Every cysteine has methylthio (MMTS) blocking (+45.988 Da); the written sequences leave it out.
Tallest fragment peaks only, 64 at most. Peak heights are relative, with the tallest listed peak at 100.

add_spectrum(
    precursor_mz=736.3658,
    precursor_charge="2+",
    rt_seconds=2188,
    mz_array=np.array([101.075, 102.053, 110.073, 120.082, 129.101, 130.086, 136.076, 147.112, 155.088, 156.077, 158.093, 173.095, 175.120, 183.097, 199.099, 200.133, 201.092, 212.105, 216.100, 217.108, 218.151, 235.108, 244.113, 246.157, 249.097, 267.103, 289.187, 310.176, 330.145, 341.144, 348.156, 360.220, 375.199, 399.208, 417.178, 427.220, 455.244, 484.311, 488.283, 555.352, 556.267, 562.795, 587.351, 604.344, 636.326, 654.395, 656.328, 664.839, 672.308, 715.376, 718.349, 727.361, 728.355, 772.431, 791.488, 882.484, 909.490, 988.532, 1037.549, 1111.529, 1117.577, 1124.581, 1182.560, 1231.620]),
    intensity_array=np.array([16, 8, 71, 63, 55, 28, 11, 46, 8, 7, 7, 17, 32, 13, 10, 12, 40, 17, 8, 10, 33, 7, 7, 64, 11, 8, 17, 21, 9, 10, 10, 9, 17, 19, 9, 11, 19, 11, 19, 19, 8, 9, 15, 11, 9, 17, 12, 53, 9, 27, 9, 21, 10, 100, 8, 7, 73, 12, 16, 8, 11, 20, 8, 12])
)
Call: EAFSQHGQVIEAR, probability 99%
Precursor error: -3.1 ppm; Residues the ladder does not order: E1-A2, G7-Q8
Fragment annotation: a_1 (102.05); imm H (110.07); imm F (120.08); y_1-NH3 (158.09); a_2 (173.10); y_1 (175.12); internal-SQ (216.10); internal-FS (235.11); y_2 (246.16); b_3-H2O (330.15); b_3 (348.16); y_3 (375.20); b_4-H2O (417.18); y_4 (488.28); y_10++ (562.80); y_5 (587.35); y_11++ (636.33); precursor-H2O++ (727.36); y_7 (772.43); y_8 (909.49); y_9 (1037.55); y_10 (1124.58)

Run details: The specimen is from Solanum tuberosum. Conditions of this sample: material: tuber tissue. Proteolysis: trypsin. Analysis was carried out on Q Exactive.